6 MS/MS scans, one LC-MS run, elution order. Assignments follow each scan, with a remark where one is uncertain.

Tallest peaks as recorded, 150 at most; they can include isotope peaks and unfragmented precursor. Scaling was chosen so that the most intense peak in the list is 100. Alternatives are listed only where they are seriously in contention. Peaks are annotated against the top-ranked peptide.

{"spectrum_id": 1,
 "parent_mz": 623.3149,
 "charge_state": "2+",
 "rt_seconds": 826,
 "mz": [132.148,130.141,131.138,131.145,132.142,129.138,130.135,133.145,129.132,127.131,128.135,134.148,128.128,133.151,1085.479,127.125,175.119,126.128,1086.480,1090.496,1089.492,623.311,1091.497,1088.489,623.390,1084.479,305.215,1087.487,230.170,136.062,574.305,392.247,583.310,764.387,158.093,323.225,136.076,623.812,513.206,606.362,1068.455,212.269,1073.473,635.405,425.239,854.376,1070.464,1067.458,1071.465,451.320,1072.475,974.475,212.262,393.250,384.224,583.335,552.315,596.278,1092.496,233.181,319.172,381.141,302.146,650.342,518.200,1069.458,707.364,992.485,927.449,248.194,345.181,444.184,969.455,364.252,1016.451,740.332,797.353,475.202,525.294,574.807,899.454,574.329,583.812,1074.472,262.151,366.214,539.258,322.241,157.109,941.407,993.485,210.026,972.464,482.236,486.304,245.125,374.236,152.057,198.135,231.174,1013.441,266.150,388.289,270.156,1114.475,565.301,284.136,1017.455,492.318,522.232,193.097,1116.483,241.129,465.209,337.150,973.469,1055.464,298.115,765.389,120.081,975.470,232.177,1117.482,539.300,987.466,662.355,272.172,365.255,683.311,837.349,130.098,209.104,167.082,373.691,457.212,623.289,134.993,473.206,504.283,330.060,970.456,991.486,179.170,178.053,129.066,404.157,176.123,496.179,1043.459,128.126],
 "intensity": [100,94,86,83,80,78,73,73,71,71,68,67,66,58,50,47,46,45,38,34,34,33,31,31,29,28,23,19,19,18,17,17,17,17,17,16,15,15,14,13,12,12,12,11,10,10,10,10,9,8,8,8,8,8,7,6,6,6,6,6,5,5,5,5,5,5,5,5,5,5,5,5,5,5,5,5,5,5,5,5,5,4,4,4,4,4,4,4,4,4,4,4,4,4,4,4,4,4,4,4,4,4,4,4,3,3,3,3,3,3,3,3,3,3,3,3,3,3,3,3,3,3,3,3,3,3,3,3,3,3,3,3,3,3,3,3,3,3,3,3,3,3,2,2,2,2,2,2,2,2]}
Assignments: 175.12 y1 +R, 262.15 y2 +S, 319.17 y3 +G, 482.24 y4 +Y, 539.26 y5 +G, 596.28 y6 +G, 683.31 y7 +S, 740.33 y8 +G, 797.35 y9 +G, 854.38 y10 +G, 392.25 b1 +(+304.21)-S, 650.34 b5, 707.36 b6 +G, 764.39 b7 +G, 927.45 b8 +Y, 157.11 y1-18, 158.09 y1-17, 245.13 y2-17, 302.15 y3-17, 465.21 y4-17, 522.23 y5-17, 837.35 y10-17, 364.25 a1, 899.45 a8, 623.31 precursor^2, 136.08 Y immonium, 305.22 intact tag, 126.13 tag reporter, 127.13 tag reporter, 127.13 tag reporter, 128.13 tag reporter, 128.13 tag reporter, 128.14 tag reporter, 129.13 tag reporter, 129.14 tag reporter, 130.14 tag reporter, 130.14 tag reporter, 131.14 tag reporter, 131.15 tag reporter, 132.14 tag reporter, 132.15 tag reporter, 133.15 tag reporter, 133.15 tag reporter, 134.15 tag reporter, 176.12 y1 iso1, 393.25 b1 iso1, 623.81 precursor^2 iso1, 765.39 b7 iso1
Proposed peptide: (+304.21)-SGGGSGGYGSR [probable, 90%]
Precursor error: +6.6 ppm; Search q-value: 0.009; Specificity: one end was not made by the enzyme; Stretches of unproven order: none

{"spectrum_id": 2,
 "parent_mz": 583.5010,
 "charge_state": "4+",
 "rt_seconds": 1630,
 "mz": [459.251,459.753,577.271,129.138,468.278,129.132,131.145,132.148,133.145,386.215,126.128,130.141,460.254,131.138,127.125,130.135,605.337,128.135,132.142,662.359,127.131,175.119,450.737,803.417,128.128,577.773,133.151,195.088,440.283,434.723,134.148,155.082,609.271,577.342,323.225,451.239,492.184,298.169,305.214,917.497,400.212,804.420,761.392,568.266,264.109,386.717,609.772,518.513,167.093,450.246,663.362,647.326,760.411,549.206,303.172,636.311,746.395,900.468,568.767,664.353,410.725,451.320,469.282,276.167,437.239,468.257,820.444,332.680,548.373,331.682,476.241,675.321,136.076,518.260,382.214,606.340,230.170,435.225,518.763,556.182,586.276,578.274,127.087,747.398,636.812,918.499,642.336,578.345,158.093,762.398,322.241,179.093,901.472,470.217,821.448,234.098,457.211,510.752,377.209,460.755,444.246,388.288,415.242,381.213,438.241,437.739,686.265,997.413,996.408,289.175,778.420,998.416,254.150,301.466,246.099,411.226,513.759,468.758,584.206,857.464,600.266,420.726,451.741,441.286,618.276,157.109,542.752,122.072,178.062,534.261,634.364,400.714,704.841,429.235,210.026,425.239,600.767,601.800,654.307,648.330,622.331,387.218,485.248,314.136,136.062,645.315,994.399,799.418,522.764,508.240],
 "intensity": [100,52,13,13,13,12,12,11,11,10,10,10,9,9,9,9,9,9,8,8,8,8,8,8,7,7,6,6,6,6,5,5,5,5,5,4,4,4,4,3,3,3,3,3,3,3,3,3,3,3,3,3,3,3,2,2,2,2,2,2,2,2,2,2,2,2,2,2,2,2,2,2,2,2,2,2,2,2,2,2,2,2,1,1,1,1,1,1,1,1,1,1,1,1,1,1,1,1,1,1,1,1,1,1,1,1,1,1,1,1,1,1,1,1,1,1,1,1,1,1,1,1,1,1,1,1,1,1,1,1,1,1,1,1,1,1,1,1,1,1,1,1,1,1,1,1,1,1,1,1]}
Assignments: 175.12 y1 +R, 276.17 y2 +T, 298.17 y4^2 +YR, 508.24 y8^2, 609.27 y10^2 +SD, 468.28 b1 +(+304.21)-Y, 605.34 b2 +H, 303.17 b2^2, 662.36 b3 +G, 331.68 b3^2, 799.42 b4 +H, 400.21 b4^2, 157.11 y1-18, 158.09 y1-17, 415.24 y3-17, 664.35 y5-98, 332.68 y5-98^2, 382.21 y6-98^2, 820.44 y7-98, 410.73 y7-98^2, 917.50 y8-98, 459.25 y8-98^2, 600.27 y10-18^2, 434.72 b5-98^2, 440.28 a1, 577.34 a2, 634.36 a3, 127.09 PG-28 internal, 155.08 PG internal, 167.09 HG-28 internal, 195.09 HG internal, 254.15 PGV internal, 136.08 Y immonium, 305.21 intact tag, 126.13 tag reporter, 127.13 tag reporter, 127.13 tag reporter, 128.13 tag reporter, 128.14 tag reporter, 129.13 tag reporter, 129.14 tag reporter, 130.14 tag reporter, 130.14 tag reporter, 131.14 tag reporter, 131.15 tag reporter, 132.14 tag reporter, 132.15 tag reporter, 133.15 tag reporter, 133.15 tag reporter, 134.15 tag reporter, 400.71 b4^2 iso1, 411.23 y7-98^2 iso1, 435.23 b5-98^2 iso1, 441.29 a1 iso1, 459.75 y8-98^2 iso1, 460.25 y8-98^2 iso2, 460.76 y8-98^2 iso3, 469.28 b1 iso1, 578.35 a2 iso1, 600.77 y10-18^2 iso1, 606.34 b2 iso1, 609.77 y10^2 iso1, 663.36 b3 iso1, 821.45 y7-98 iso1, 918.50 y8-98 iso1
Proposed peptide: (+304.21)-YHGHS(+79.97)M(+15.99)SDPGVS(+79.97)YRTR with an M+1 precursor [likely, 75%]; or (+304.21)-YHGHSM(+15.99)S(+79.97)DPGVS(+79.97)YRTR with an M+1 precursor [unlikely, 20%]
Protein: Pyruvate dehydrogenase E1 component subunit alpha, somatic form, mitochondrial (Pdha1, P35486); Protein positions: 289-304

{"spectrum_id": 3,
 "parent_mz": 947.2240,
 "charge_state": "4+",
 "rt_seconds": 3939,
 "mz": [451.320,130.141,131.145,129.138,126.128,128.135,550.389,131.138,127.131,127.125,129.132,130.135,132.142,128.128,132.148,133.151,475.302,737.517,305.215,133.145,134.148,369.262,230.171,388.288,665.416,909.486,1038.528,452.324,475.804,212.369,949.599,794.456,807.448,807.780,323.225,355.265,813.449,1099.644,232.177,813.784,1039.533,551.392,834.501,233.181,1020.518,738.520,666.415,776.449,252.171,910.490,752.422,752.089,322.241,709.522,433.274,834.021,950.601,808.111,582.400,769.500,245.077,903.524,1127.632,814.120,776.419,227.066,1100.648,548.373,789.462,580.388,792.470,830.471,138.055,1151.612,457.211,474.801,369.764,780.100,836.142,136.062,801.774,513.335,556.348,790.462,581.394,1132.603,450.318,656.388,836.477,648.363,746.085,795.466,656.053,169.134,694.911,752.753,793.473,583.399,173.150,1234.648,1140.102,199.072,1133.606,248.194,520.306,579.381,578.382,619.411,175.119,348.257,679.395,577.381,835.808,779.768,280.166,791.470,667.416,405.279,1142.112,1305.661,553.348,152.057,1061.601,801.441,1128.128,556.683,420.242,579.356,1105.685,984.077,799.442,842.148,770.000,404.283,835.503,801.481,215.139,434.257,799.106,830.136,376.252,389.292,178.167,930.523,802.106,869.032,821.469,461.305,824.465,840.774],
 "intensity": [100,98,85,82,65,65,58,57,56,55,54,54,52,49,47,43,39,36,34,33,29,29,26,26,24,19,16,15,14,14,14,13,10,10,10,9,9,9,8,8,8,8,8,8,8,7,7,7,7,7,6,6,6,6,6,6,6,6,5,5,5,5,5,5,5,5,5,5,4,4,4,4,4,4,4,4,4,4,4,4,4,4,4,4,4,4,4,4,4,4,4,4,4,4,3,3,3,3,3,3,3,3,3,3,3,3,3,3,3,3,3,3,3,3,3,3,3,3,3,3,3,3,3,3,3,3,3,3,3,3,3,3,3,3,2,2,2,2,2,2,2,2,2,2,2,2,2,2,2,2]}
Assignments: 451.32 y1 +K(+304.21), 550.39 y2 +V, 665.42 y3 +D, 794.46 y4 +E, 909.49 y5 +D, 1038.53 y6 +E, 1151.61 y7 +I, 737.52 b1 +(+304.21)-K(+304.21), 369.26 b1^2, 949.60 b3 +PD, 475.30 b3^2, 1105.69 b5 +GV, 553.35 b5^2, 769.50 b6^2 +K(+304.21), 513.34 b6^3, 834.02 b7^2 +E, 556.35 b7^3, 776.45 y4-18, 1020.52 y6-18, 1234.65 y8-98, 984.08 b10-17^2, 1127.63 b13-98^2, 709.52 a1, 227.07 ED-18 internal, 245.08 ED internal, 801.48 PDGVK(+304.21) internal, 930.52 PDGVK(+304.21)E internal, 305.22 intact tag, 126.13 tag reporter, 127.13 tag reporter, 127.13 tag reporter, 128.13 tag reporter, 128.14 tag reporter, 129.13 tag reporter, 129.14 tag reporter, 130.14 tag reporter, 130.14 tag reporter, 131.14 tag reporter, 131.15 tag reporter, 132.14 tag reporter, 132.15 tag reporter, 133.15 tag reporter, 133.15 tag reporter, 134.15 tag reporter, 369.76 b1^2 iso1, 452.32 y1 iso1, 475.80 b3^2 iso1, 551.39 y2 iso1, 556.68 b7^3 iso1, 666.42 y3 iso1, 667.42 y3 iso2, 738.52 b1 iso1, 770.00 b6^2 iso1, 795.47 y4 iso1, 910.49 y5 iso1, 950.60 b3 iso1, 1039.53 y6 iso1, 1128.13 b13-98^2 iso1
Proposed peptide: (+304.21)-K(+304.21)PDGVK(+304.21)ESTES(+79.97)SNTT(+79.97)IEDEDVK(+304.21) with an M+1 precursor [unlikely, 15%]; or (+304.21)-K(+304.21)PDGVK(+304.21)ESTESS(+79.97)NTT(+79.97)IEDEDVK(+304.21) with an M+1 precursor [unlikely, 15%]; or (+304.21)-K(+304.21)PDGVK(+304.21)ES(+79.97)TESSNTT(+79.97)IEDEDVK(+304.21) with an M+1 precursor [unlikely, 10%]; or (+304.21)-K(+304.21)PDGVK(+304.21)ESTES(+79.97)SN(+0.98)T(+79.97)TIEDEDVK(+304.21) [unlikely, 10%]

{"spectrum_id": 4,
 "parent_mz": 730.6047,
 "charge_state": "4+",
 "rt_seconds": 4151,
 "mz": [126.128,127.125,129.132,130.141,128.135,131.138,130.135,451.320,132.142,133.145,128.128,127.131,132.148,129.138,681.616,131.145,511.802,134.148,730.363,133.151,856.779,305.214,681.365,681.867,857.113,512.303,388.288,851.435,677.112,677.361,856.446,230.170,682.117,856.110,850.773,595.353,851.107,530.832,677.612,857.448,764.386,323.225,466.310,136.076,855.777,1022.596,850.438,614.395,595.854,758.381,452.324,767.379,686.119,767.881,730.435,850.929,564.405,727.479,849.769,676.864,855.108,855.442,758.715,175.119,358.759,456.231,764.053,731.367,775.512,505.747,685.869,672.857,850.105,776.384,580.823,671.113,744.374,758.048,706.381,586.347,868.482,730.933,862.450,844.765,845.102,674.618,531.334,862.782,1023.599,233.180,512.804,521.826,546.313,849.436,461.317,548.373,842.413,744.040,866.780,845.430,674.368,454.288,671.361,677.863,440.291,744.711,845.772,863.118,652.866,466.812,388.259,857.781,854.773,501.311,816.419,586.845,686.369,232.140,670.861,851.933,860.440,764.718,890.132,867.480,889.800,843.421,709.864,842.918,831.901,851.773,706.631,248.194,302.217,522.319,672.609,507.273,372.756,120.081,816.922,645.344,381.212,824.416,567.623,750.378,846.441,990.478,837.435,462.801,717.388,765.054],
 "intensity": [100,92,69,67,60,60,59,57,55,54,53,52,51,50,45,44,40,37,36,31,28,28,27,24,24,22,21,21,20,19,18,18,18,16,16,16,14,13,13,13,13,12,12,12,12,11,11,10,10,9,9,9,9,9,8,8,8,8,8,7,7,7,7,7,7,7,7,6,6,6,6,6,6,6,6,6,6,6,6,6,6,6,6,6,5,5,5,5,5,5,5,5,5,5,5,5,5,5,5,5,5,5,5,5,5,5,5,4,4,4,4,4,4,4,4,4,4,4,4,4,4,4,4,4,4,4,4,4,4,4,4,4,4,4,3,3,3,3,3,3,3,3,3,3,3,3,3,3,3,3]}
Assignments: 451.32 y1 +K(+304.21), 775.51 y4 +PAR, 388.26 y4^2, 466.31 y5^2 +R, 530.83 y6^2 +E, 595.35 y7^2 +E, 652.87 y8^2 +D, 717.39 y9^2 +E, 461.32 b1 +(+304.21)-R, 372.76 b4^2 +GLL, 454.29 b5^2 +Y, 1022.60 b6 +D, 511.80 b6^2, 521.83 y6-18^2, 522.32 y6-17^2, 586.35 y7-18^2, 816.42 y11-98^2, 501.31 b2-17, 614.40 b3-17, 727.48 b4-17, 546.31 b7-98^2, 136.08 Y immonium, 305.21 intact tag, 126.13 tag reporter, 127.13 tag reporter, 127.13 tag reporter, 128.13 tag reporter, 128.14 tag reporter, 129.13 tag reporter, 129.14 tag reporter, 130.14 tag reporter, 130.14 tag reporter, 131.14 tag reporter, 131.15 tag reporter, 132.14 tag reporter, 132.15 tag reporter, 133.15 tag reporter, 133.15 tag reporter, 134.15 tag reporter, 452.32 y1 iso1, 466.81 y5^2 iso1, 512.30 b6^2 iso1, 512.80 b6^2 iso2, 531.33 y6^2 iso1, 586.85 y7-18^2 iso1, 595.85 y7^2 iso1, 816.92 y11-98^2 iso1, 1023.60 b6 iso1
Proposed peptide: (+304.21)-RGLLYDS(+79.97)S(+79.97)EEDEERPARK(+304.21) with an M+1 precursor [confident, 99%]
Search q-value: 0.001; Protein: DNA replication licensing factor MCM2 (Mcm2, P97310); Protein positions: 133-150; Stretches of unproven order: G2-L4, S7-E9, P15-R17

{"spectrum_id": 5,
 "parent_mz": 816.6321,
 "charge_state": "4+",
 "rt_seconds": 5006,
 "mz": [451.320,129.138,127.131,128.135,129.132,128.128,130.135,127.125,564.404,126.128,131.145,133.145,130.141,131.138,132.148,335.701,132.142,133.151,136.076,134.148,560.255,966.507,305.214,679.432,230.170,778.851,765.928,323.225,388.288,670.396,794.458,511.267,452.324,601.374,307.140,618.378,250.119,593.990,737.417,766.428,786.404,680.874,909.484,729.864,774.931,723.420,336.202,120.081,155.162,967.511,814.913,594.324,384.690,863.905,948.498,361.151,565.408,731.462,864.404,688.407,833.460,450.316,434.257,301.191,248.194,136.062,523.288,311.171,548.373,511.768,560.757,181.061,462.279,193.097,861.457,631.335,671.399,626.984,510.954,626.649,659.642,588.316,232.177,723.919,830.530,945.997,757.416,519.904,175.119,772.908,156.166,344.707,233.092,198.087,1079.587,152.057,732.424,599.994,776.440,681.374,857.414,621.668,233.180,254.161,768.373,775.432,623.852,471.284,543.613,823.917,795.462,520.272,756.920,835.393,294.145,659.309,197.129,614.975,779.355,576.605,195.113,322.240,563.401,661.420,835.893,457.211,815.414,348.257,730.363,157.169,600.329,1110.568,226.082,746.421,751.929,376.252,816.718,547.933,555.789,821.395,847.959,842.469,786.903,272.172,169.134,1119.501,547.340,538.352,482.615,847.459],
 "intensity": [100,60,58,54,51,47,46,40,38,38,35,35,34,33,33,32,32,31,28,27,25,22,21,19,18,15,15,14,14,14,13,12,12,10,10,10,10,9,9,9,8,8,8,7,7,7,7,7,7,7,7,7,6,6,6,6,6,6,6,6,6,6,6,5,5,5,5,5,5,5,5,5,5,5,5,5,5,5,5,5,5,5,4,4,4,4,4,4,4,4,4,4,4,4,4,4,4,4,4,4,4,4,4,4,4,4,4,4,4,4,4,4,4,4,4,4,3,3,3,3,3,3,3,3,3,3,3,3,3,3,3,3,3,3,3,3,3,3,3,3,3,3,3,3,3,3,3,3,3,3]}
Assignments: 451.32 y1 +K(+304.21), 564.40 y2 +L, 679.43 y3 +D, 794.46 y4 +D, 909.48 y5 +D, 966.51 y6 +G, 1079.59 y7 +L, 1119.50 b6, 560.26 b6^2, 778.85 b11^2, 835.39 b12^2 +L, 863.91 b13^2 +G, 661.42 y3-18, 776.44 y4-18, 948.50 y6-18, 601.37 b3-98, 301.19 b3-98^2, 768.37 b4-98, 384.69 b4-98^2, 511.27 b6-98^2, 729.86 b11-98^2, 786.40 b12-98^2, 814.91 b13-98^2, 195.11 PP internal, 254.16 PR internal, 136.08 Y immonium, 305.21 intact tag, 126.13 tag reporter, 127.13 tag reporter, 127.13 tag reporter, 128.13 tag reporter, 128.14 tag reporter, 129.13 tag reporter, 129.14 tag reporter, 130.14 tag reporter, 130.14 tag reporter, 131.14 tag reporter, 131.15 tag reporter, 132.14 tag reporter, 132.15 tag reporter, 133.15 tag reporter, 133.15 tag reporter, 134.15 tag reporter, 452.32 y1 iso1, 511.77 b6-98^2 iso1, 560.76 b6^2 iso1, 565.41 y2 iso1, 730.36 b11-98^2 iso1, 779.36 b11^2 iso1, 786.90 b12-98^2 iso1, 795.46 y4 iso1, 815.41 b13-98^2 iso1, 835.89 b12^2 iso1, 864.40 b13^2 iso1, 967.51 y6 iso1
Proposed peptide: (+304.21)-RGT(+79.97)S(+79.97)PRPPEGGLGYS(+79.97)QLGDDDLK(+304.21) [likely, 65%]; or (+304.21)-RGT(+79.97)S(+79.97)PRPPEGGLGY(+79.97)SQLGDDDLK(+304.21) [unlikely, 30%]
Protein: Cyclin-dependent kinase 11B (Cdk11b, P24788); Protein positions: 738-760

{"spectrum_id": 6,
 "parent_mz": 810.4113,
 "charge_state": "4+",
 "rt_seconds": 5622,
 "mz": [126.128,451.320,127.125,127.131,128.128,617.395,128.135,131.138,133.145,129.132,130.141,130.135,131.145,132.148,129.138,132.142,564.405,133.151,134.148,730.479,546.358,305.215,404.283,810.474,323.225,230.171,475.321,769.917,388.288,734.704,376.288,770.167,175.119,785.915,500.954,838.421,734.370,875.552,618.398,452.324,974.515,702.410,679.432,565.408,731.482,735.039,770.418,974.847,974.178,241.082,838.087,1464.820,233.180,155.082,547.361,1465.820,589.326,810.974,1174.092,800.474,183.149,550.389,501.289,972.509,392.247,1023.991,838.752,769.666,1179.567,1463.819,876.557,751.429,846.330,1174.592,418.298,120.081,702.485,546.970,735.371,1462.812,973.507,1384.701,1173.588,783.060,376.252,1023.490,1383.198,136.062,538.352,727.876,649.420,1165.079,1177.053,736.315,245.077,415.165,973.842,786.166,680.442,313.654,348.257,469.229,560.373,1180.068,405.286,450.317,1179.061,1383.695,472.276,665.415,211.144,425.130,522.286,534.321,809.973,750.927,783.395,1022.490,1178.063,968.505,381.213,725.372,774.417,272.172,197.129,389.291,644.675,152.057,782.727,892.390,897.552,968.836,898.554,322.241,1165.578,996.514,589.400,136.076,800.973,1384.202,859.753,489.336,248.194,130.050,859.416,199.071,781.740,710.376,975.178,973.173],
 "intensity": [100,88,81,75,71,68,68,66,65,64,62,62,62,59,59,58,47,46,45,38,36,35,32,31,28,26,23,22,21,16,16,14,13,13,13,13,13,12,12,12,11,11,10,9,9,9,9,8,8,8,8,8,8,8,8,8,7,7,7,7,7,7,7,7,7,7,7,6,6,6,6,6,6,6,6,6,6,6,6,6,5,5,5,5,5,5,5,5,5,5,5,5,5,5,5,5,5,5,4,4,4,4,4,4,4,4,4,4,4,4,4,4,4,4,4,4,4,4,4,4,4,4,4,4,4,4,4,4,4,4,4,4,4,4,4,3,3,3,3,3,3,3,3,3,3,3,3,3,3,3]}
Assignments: 451.32 y1 +K(+304.21), 564.41 y2 +I, 679.43 y3 +D, 404.28 b1 +(+304.21)-V, 475.32 b2 +A, 546.36 b3 +A, 617.40 b4 +A, 730.48 b5 +L, 376.29 a1, 589.40 a4, 702.49 a5, 305.22 intact tag, 126.13 tag reporter, 127.13 tag reporter, 127.13 tag reporter, 128.13 tag reporter, 128.14 tag reporter, 129.13 tag reporter, 129.14 tag reporter, 130.14 tag reporter, 130.14 tag reporter, 131.14 tag reporter, 131.15 tag reporter, 132.14 tag reporter, 132.15 tag reporter, 133.15 tag reporter, 133.15 tag reporter, 134.15 tag reporter, 405.29 b1 iso1, 452.32 y1 iso1, 547.36 b3 iso1, 565.41 y2 iso1, 618.40 b4 iso1, 731.48 b5 iso1
Proposed peptide: (+304.21)-VAAALP(+15.99)GMES(+79.97)TQDRSREDMIDIK(+304.21) with an M+1 precursor [unlikely, 25%]; or (+304.21)-VAAALPGMES(+79.97)TQDRSREDM(+15.99)IDIK(+304.21) with an M+1 precursor [unlikely, 20%]; or (+304.21)-VAAALPGMESTQDRS(+79.97)REDM(+15.99)IDIK(+304.21) with an M+1 precursor [unlikely, 20%]; or (+304.21)-VAAALPGM(+15.99)ES(+79.97)TQDRSREDMIDIK(+304.21) with an M+1 precursor [unlikely, 15%]

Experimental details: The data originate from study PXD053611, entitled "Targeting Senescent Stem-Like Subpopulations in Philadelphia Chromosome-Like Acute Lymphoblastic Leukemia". Source species: Mus musculus. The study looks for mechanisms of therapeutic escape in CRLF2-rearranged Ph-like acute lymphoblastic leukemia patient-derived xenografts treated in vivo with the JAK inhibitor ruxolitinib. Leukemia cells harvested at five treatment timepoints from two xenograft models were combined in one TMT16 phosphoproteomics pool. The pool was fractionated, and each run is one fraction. Sample conditions: run type: fraction series; material: leukemia cells from xenograft; health: CRLF2-rearranged Ph-like B-cell acute lymphoblastic leukemia; treatment: ruxolitinib in vivo; extract: TiO2 phosphopeptide enrichment; mixed channels: ruxolitinib 0, 3, 7, 28, 56 days in two xenograft models; fraction: 18. Digestion protease: trypsin. Instrument: Q Exactive HF, HCD.